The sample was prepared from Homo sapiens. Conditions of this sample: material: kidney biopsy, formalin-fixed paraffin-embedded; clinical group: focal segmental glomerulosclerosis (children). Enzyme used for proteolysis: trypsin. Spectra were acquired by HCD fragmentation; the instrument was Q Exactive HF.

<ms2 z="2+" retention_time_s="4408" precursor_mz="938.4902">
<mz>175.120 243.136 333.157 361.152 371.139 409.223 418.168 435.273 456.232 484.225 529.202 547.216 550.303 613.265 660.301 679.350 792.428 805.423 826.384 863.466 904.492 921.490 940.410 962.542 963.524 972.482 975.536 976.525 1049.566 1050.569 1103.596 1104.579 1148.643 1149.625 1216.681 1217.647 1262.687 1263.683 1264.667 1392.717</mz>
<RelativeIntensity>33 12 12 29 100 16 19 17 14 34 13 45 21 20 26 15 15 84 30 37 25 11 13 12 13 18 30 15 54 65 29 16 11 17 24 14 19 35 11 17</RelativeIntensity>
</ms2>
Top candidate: [Formyl]-QGFGELLQAVPLADSFR [probable]
Modifications: formylation on the N-terminus; Monoisotopic mass: 1874.9527 Da; Error: +7.0 ppm; Protein: DNA repair nuclease/redox regulator APEX1 (APEX1, P27695); Taxon: Homo sapiens
Labelled peaks: 175.120 -> y1; 409.223 -> y3; 805.423 -> y7; 904.492 -> y8; 975.536 -> y9; 1103.596 -> y10; 1216.681 -> y11; 361.152 -> b3; 547.216 -> b5; 660.301 -> b6; 972.482 -> b9; 529.202 -> b5-18; 1263.683 -> b12-18; 1264.667 -> b12-17; 333.157 -> a3; 243.136 -> internal EL